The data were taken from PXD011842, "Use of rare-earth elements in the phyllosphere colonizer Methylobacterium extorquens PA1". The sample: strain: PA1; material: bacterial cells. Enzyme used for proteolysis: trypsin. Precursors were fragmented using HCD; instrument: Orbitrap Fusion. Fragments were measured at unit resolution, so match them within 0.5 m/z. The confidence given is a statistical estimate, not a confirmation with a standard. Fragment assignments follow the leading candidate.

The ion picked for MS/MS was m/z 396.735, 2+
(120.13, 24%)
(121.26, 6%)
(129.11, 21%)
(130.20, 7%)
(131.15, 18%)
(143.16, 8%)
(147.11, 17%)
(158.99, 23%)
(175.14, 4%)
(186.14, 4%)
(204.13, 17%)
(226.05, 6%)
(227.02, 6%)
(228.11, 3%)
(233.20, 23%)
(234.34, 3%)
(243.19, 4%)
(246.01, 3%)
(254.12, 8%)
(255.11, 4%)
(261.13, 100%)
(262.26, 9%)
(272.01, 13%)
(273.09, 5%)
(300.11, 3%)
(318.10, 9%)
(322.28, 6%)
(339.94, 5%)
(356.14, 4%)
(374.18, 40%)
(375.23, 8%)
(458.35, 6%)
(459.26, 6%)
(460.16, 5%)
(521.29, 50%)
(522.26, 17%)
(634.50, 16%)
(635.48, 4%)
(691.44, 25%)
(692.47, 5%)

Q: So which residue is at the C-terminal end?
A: K = lysine.

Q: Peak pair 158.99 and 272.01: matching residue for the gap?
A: The residue matching the gap of 113.02 is leucine or isoleucine (L/I), residue mass 113.08.

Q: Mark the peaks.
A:
- y1 +K, 147.11
- y2 +G, 204.13
- y3 +G, 261.13
- y4 +I, 374.18
- y5 +F, 521.29
- y6 +I, 634.50
- y7 +G, 691.44
- b2 +TG, 158.99
- b3 +I, 272.01
- y1-H2O, 129.11
- y2-H2O, 186.14
- y3-H2O, 243.19
- b3-H2O, 254.12
- a2, 131.15
- imm F, 120.13
- y4 M+1, 375.23
- y5 M+1, 522.26
- y6 M+1, 635.48
- y7 M+1, 692.47

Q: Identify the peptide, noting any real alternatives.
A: TGIFIGGK
Assignment confidence: 99%